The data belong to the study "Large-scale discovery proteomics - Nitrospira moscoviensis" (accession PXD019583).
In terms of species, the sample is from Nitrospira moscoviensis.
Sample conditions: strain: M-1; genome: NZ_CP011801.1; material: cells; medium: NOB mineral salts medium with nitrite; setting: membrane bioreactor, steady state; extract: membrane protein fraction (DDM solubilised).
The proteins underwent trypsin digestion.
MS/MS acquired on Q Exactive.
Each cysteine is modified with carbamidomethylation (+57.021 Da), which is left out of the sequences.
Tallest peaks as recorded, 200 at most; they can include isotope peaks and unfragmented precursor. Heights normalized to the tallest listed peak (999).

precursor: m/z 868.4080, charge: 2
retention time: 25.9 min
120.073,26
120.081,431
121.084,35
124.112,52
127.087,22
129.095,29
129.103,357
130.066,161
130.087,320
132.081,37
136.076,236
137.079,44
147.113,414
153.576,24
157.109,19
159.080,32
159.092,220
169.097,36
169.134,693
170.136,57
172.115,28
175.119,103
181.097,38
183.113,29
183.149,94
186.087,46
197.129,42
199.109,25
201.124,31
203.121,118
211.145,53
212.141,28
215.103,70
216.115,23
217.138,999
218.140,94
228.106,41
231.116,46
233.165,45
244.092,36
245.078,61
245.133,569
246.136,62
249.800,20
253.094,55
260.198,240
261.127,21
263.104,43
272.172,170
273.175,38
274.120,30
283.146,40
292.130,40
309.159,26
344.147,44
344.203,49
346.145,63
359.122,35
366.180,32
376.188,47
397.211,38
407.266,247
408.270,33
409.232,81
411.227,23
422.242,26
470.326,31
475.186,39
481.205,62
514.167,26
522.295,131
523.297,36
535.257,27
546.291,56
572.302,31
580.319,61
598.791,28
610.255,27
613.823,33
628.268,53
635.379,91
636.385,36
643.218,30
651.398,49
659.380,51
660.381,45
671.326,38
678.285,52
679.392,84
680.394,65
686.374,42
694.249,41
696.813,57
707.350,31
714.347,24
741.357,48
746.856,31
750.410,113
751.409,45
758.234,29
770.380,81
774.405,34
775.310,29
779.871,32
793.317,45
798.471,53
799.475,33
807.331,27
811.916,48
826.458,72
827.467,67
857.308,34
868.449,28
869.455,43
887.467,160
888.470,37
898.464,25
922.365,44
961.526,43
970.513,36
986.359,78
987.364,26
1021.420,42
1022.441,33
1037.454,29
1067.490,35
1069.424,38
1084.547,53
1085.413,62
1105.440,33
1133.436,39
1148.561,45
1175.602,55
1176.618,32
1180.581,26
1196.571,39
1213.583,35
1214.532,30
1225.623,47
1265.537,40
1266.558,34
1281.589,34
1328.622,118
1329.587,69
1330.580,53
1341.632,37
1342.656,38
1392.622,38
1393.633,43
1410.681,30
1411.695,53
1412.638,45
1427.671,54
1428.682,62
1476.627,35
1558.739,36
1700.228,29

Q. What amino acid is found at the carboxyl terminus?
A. Lysine [K].

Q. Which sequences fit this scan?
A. IMVDENM[+15.9949]HDIDFLK
Confidence: 0.99

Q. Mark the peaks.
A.
- 147.113: y_1
- 260.198: y_2
- 407.266: y_3
- 522.295: y_4
- 635.379: y_5
- 750.410: y_6
- 887.467: y_7
- 1148.561: y_9
- 1392.622: y_11
- 696.813: y_11++
- 245.133: b_2
- 344.203: b_3
- 1214.532: b_10
- 1476.627: b_12
- 129.103: y_1-H2O
- 130.087: y_1-NH3
- 1084.547: y_9-CH4SO
- 1328.622: y_11-CH4SO
- 1558.739: y_13-CH4SO
- 217.138: a_2
- 203.121: MV-CO internal
- 215.103: VD internal
- 231.116: MV internal
- 244.092: EN internal
- 245.078: DE internal
- 253.094: HD internal
- 263.104: DF internal
- 344.147: VDE internal
- 346.145: MVD internal
- 359.122: DEN internal
- 366.180: HDI internal
- 376.188: IDF internal
- 475.186: MVDE internal
- 481.205: HDID internal
- 120.081: imm. F
- 121.084: imm. F 13C
- 218.140: a_2 13C
- 246.136: b_2 13C
- 408.270: y_3 13C
- 523.297: y_4 13C
- 636.385: y_5 13C
- 751.409: y_6 13C
- 888.470: y_7 13C
- 1393.633: y_11 13C

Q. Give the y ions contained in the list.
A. y1, y2, y3, y4, y5, y6, y7, y9 and y11.